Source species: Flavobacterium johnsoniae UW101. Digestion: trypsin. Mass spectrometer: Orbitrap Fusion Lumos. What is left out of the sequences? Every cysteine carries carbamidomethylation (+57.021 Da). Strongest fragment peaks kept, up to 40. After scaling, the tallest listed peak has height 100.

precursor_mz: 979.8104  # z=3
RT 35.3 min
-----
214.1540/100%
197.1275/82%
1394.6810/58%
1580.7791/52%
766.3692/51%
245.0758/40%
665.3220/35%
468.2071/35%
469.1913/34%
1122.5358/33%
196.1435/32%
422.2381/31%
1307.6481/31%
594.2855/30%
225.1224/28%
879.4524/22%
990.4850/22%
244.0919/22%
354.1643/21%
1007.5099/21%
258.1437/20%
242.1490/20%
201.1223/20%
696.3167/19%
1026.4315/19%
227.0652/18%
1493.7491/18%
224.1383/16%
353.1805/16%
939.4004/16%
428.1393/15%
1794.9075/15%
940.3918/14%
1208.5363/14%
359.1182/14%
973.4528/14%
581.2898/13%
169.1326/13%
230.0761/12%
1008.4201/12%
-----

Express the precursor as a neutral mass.
Result 2936.409 Da; calc: (m/z − 1.00728) × 3.

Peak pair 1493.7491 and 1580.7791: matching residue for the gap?
A difference of 87.0300 is observed; it matches serine (S), residue mass 87.0320.

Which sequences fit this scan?
QIEDIDNESVTISVSGKDQLTAGDFQK
Posterior probability: 0.99

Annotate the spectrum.
internal-VT = 201.1223; a2 = 214.1540; b2-H2O = 224.1383; b2-NH3 = 225.1224; internal-ED-H2O = 227.0652; internal-DN = 230.0761; b2 = 242.1490; internal-NE = 244.0919; internal-ED = 245.0758; y2-NH3 = 258.1437; b3-H2O = 353.1805; b3-NH3 = 354.1643; internal-DNE = 359.1182; y3 = 422.2381; b4-H2O = 468.2071; b4-NH3 = 469.1913; b5-H2O = 581.2898; y5 = 594.2855; y6 = 665.3220; b6-H2O = 696.3167; y7 = 766.3692; y8 = 879.4524; b8-H2O = 939.4004; b8-NH3 = 940.3918; y9-NH3 = 990.4850; y9 = 1007.5099; b9-H2O = 1026.4315; y10 = 1122.5358; y12 = 1307.6481; y13 = 1394.6810; y14 = 1493.7491; y15 = 1580.7791; y17 = 1794.9075